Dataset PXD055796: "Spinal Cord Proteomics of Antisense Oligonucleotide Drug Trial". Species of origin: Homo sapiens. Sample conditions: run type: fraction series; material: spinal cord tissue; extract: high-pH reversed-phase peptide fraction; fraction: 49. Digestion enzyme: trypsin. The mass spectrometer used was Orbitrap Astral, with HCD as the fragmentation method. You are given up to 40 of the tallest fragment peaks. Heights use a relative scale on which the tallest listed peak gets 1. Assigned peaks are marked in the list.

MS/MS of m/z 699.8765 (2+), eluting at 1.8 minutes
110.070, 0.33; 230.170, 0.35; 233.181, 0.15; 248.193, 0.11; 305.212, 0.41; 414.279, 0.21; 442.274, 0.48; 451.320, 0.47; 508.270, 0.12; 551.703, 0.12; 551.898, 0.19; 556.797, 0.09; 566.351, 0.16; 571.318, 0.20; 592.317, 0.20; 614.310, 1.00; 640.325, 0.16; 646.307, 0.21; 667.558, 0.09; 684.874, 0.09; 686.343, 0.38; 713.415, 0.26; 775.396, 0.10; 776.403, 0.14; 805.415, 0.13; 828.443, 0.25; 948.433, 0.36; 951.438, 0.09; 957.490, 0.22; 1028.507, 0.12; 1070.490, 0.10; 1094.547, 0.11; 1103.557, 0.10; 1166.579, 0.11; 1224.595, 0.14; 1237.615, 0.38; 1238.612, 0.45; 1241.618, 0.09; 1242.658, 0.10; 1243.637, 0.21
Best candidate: none found
Measured neutral mass: 1397.738 Da